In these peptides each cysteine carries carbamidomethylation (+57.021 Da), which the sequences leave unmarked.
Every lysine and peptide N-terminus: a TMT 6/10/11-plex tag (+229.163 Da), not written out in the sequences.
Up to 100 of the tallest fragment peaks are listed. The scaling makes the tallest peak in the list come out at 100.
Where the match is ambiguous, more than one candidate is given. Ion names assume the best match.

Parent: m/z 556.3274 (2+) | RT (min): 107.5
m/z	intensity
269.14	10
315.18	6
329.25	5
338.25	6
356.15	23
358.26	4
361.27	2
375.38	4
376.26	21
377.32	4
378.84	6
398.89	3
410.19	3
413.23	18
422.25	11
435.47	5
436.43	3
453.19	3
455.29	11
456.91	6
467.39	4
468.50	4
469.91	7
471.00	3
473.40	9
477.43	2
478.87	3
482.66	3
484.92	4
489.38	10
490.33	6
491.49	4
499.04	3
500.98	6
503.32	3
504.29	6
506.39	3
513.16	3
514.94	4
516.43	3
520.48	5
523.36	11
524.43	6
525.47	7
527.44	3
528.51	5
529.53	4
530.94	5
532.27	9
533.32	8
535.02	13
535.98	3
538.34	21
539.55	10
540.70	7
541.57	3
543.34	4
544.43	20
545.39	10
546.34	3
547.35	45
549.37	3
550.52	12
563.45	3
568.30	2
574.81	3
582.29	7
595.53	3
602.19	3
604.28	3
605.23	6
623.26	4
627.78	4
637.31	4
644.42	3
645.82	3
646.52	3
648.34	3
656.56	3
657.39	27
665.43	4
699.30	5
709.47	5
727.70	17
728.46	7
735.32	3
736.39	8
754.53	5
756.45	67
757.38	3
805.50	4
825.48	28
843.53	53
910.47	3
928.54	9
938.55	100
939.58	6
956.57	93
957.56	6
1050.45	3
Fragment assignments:
y3 +NSR 376.26
y4 +F 523.36
y6 +LV 735.32
b4 736.39
y5-H2O 604.28
p-H2O^2+ 547.35
Interpretation: FLVFNSR
Match probability: 0.85
Other contenders: none
Chemical formula: C50[13C]4H83N12[15N]O12 | Mass error: +1.2 ppm | Backbone bonds with an ion: 3 of 6 | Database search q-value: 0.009 | Observed mass: 1110.640 Da | Order taken from the database: L2-V3, N5-R7

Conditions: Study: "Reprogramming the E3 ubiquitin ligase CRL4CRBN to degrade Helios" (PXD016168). The material is from Homo sapiens. The sample: run type: fraction series; strain: Jurkat; material: cells; health: T-cell acute lymphoblastic leukemia cell line; time: 4 hours; tmt channels: vehicle (DMSO) x3, ALV1 1 µM, ALV2 1 µM; fraction: 1. The digestion used trypsin. Instrument: Orbitrap Fusion Lumos; fragmentation: CID. The fragment scans are low resolution (about ±0.5 m/z).